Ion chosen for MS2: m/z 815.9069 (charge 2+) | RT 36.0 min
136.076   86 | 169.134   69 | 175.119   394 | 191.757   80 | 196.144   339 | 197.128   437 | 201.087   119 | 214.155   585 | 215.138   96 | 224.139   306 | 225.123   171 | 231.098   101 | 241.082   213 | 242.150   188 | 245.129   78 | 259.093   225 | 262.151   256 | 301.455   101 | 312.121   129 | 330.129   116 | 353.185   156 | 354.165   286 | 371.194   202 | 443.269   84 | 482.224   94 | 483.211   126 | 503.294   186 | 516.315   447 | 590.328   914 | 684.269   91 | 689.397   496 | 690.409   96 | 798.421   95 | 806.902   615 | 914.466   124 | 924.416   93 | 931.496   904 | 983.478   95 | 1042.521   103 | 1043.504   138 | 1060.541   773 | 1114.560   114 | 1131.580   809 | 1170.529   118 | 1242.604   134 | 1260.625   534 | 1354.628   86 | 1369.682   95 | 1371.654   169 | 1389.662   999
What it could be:
#1 QLEEAENQVSQLSR (prob. 99%)
Mods: none
Error: +2.1 ppm
Matched intensity: 81%
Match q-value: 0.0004
Peak labels: 175.119: y(1), 201.087: EA internal, 214.155: a(2), 224.139: b(2)-18, 225.123: b(2)-17, 231.098: EE-28 internal, 241.082: EE-18 internal, 242.150: b(2), 259.093: EE internal, 262.151: y(2), 312.121: EEA-18 internal, 330.129: EEA internal, 353.185: b(3)-18, 354.165: b(3)-17, 371.194: b(3), 482.224: b(4)-18, 483.211: b(4)-17, 503.294: y(4), 590.328: y(5), 689.397: y(6), 806.902: p-18^2, 914.466: y(8)-17, 924.416: b(8)-18, 931.496: y(8), 1042.521: y(9)-18, 1043.504: y(9)-17, 1060.541: y(9), 1114.560: y(10)-17, 1131.580: y(10), 1242.604: y(11)-18, 1260.625: y(11), 1371.654: y(12)-18, 1389.662: y(12)

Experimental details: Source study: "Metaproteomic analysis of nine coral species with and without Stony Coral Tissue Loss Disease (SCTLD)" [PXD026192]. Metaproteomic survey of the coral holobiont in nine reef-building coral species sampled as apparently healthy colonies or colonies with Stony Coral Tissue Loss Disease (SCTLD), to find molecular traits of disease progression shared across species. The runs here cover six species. Conditions of this sample: organism: Pseudodiploria strigosa; material: coral nubbin (tissue with skeleton). Peptides were generated by digestion with trypsin. For these measurements the instrument was Orbitrap Fusion Lumos.